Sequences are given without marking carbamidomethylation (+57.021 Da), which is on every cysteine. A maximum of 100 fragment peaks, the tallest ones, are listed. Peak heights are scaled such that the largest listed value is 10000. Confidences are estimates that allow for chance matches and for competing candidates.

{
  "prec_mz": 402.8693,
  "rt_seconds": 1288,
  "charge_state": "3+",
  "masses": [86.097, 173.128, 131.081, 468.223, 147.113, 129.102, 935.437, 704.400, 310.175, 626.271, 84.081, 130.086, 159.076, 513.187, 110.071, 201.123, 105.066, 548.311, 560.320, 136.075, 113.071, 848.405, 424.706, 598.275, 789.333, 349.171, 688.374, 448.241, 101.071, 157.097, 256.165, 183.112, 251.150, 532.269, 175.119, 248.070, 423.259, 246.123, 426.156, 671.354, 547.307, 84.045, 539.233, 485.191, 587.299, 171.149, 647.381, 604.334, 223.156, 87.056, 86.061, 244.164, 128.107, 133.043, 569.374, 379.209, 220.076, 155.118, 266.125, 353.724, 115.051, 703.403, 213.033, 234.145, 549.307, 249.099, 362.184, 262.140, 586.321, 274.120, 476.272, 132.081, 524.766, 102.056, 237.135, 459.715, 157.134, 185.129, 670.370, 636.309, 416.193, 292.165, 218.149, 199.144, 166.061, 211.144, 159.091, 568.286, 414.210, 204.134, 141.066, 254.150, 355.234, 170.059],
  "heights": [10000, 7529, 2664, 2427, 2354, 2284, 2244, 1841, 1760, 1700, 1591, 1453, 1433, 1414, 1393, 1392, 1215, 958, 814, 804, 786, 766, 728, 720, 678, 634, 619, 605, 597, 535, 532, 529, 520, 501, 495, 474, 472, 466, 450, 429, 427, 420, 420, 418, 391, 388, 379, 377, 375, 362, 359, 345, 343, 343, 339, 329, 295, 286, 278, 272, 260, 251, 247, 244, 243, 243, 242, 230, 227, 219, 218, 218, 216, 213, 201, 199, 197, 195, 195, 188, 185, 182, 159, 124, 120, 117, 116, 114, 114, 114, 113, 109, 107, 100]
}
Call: ASISCQHIYK
Match confidence: very high
Could also be: none close
Modified residues: only the fixed ones
Monoisotopic mass: 1205.5863 Da
Precursor error: -0.2 ppm
Share of listed intensity explained: 70%
Bonds covered: 9 of 9
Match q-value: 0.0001
Order taken from the database: none
Peak annotations: 147.11 [y1]; 310.18 [y2]; 423.26 [y3]; 560.32 [y4]; 688.37 [y5]; 848.41 [y6]; 424.71 [y6++]; 935.44 [y7]; 468.22 [y7++]; 524.77 [y8++]; 568.29 [y9++]; 159.08 [b2]; 129.10 [y1-H2O]; 130.09 [y1-NH3]; 292.17 [y2-H2O]; 671.35 [y5-NH3]; 416.19 [y6-NH3++]; 459.72 [y7-NH3++]; 141.07 [b2-H2O]; 254.15 [b3-H2O]; 131.08 [a2]; 244.16 [a3]; 173.13 [SI-CO internal]; 183.11 [SI-H2O internal]; 201.12 [SI internal]; 220.08 [SC-CO internal]; 223.16 [HI-CO internal]; 248.07 [SC internal]; 251.15 [HI internal]; 266.13 [QH internal]; 379.21 [QHI internal]; 414.21 [HIY internal]; 426.16 [CQH internal]; 513.19 [SCQH internal]; 84.05 [Q-NH3 immonium]; 84.08 [K-NH3 immonium]; 86.10 [L/I immonium]; 101.07 [Q immonium]; 110.07 [H immonium]; 133.04 [C(cam) immonium]; 136.08 [Y immonium]
Apparently also in the isolation window: VGVVVSDK [z=2] - 157.10 [b2]; 256.17 [b3]; 262.14 [y2]; 349.17 [y3]; 355.23 [b4]; 448.24 [y4]; 547.31 [y5]

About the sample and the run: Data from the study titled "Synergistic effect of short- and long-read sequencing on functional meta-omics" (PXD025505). Recorded for this sample: organism: human gut metagenome; material: feces; clinical group: healthy; extract: protein fraction from sequential DNA/RNA/protein extraction, in-gel tryptic digest. Protease for the digest: trypsin. Instrument: Q Exactive HF.